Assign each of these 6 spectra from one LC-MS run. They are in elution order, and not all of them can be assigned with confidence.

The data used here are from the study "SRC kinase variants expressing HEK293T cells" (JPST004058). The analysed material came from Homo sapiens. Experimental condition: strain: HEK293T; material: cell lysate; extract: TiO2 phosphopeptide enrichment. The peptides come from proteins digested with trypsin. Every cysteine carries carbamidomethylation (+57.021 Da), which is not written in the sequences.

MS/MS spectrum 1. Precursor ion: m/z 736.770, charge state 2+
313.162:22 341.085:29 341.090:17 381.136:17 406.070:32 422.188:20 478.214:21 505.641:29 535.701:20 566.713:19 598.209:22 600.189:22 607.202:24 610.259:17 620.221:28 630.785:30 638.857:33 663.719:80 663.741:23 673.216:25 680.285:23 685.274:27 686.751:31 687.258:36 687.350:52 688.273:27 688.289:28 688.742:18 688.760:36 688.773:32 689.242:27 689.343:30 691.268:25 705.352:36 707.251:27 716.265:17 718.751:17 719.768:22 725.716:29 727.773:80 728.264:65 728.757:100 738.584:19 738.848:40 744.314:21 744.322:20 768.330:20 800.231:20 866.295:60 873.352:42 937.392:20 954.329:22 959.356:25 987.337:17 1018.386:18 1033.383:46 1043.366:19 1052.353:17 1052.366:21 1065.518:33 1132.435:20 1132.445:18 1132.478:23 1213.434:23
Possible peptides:
1. PY[+79.9663]VCEHEGCNK, 99%
Peak assignments: 341.09 = b2, 600.19 = b4, 663.72 = b10^2+, 727.77 = precursor-H2O^2+, 728.26 = precursor-NH3^2+, 744.31 = y6, 866.30 = b6, 873.35 = y7, 1033.38 = y8, 1052.35 = b8, 1132.45 = y9

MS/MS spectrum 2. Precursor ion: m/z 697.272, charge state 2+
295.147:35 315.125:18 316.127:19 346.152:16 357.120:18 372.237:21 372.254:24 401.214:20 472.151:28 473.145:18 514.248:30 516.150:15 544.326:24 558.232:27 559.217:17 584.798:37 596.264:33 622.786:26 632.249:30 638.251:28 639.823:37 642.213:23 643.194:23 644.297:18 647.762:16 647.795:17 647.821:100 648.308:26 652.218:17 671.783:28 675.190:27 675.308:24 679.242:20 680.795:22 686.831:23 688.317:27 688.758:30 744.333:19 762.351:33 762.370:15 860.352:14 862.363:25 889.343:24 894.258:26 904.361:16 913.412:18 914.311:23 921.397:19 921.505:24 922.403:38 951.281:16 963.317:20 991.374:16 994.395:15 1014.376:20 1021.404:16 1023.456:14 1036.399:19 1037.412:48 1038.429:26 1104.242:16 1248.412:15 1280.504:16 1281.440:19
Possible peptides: no reliable match

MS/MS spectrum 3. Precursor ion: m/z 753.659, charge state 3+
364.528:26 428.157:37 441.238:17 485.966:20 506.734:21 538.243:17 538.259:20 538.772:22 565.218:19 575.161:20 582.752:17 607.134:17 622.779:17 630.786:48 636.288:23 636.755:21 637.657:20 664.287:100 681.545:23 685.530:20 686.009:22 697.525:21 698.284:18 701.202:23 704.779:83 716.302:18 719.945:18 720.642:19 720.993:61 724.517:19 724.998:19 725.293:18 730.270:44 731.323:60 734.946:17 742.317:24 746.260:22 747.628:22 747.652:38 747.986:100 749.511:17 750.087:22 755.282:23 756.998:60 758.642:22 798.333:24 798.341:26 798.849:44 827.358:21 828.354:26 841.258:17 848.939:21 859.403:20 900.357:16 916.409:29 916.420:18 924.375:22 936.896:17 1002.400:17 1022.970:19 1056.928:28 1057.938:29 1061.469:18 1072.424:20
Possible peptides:
1. LY[+79.9663]AHVYGN[+0.9840]GQSEKPDENEK, 65%
Peak assignments: 428.16 = b3, 538.24 = y9^2+, 565.22 = b4, 630.79 = y11^2+, 636.29 = a5, 664.29 = b5, 720.99 = precursor-H3PO4^3+, 731.32 = y6, 747.65 = precursor-H2O^3+, 747.99 = precursor-NH3^3+, 798.34 = y14^2+, 798.85 = y14^2+ isotope, 827.36 = b6, 859.40 = y7, 916.41 = y16^2+, 1056.93 = b18^2+

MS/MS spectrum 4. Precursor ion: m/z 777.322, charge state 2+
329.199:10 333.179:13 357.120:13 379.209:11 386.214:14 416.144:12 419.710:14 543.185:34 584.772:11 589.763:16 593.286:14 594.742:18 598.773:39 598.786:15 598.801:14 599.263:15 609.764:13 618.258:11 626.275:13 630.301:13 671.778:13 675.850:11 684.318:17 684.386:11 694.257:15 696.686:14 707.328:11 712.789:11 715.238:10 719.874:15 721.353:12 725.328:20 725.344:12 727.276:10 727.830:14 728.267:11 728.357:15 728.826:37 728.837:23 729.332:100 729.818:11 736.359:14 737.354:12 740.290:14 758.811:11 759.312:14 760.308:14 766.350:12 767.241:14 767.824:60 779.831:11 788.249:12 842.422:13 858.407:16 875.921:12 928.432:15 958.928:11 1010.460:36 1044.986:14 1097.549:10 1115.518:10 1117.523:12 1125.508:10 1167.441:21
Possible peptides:
1. Y[+79.9663]LADGDLHSDGPGR selected as M+1, 99%
Protein match: Claspin (CLSPN, Q9HAW4)
Peak assignments: 329.20 = y3, 357.12 = b2, 386.21 = y4, 419.71 = y8^2+, 543.19 = b4, 589.76 = y12-H2O^2+, 598.77 = y12^2+, 707.33 = y7-H2O, 715.24 = b6, 725.33 = y7, 727.83 = precursor-H3PO4^2+, 767.82 = precursor-H2O^2+, 1010.46 = y10, 1125.51 = y11, 1167.44 = b10

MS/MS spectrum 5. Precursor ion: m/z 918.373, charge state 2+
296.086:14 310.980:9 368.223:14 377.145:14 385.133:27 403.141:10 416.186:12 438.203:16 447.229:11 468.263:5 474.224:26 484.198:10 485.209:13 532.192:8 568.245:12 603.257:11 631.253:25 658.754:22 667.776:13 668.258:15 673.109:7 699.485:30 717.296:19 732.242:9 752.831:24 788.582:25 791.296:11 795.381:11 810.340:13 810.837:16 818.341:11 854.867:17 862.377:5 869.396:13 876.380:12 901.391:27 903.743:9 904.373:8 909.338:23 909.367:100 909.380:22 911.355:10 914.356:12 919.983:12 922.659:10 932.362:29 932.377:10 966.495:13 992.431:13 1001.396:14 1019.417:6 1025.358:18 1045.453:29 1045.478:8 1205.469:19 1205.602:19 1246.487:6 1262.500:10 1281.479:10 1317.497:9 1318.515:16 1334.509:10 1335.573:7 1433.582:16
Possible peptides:
1. ESDAVECLNY[+79.9663]QHYK, 98%
Protein match: Heterogeneous nuclear ribonucleoprotein K (HNRNPK, P61978)
Peak assignments: 385.13 = b4-H2O, 403.14 = b4, 447.23 = y3, 484.20 = b5-H2O, 603.26 = a6, 631.25 = b6, 658.75 = y9-H2O^2+, 667.78 = y9^2+, 717.30 = y10^2+, 752.83 = y11^2+, 791.30 = b7, 810.34 = y12^2+, 810.84 = y12^2+ isotope, 869.40 = precursor-H3PO4^2+, 904.37 = b8, 909.37 = precursor-H2O^2+, 932.36 = y6, 1001.40 = b9-NH3, 1045.45 = y7, 1205.47 = y8, 1317.50 = y9-NH3, 1334.51 = y9, 1433.58 = y10

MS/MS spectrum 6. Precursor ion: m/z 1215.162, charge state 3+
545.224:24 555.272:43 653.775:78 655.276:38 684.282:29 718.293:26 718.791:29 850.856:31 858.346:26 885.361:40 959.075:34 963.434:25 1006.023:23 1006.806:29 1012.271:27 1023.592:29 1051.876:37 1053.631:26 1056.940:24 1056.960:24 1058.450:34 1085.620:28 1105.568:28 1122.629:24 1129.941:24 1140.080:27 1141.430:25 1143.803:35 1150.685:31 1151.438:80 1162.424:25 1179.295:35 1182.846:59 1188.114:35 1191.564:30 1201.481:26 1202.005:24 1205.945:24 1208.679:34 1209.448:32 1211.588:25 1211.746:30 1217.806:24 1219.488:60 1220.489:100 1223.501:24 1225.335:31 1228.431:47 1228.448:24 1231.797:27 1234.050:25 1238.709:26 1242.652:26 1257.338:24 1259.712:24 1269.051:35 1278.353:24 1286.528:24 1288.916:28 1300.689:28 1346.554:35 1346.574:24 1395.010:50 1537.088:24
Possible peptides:
1. S[+79.9663]ETSVANGSQSESSVSTPSASFEPNNTCENSQSR selected as M+1, 15%
2. SETSVAN[+0.9840]GSQS[+79.9663]ESSVSTPSASFEPNNTCENSQSR, 10%
3. S[+79.9663]GGVCDDCQHNTEGQYCQRCKPGFYRDLR, 10%
4. SETS[+79.9663]VANGSQSESSVSTPSASFEPNNTCENSQSR selected as M+1, 5%
Peak assignments, taking the likeliest candidate: 653.78 = y11^2+, 718.29 = y12^2+, 718.79 = y12^2+ isotope, 1056.94 = y19^2+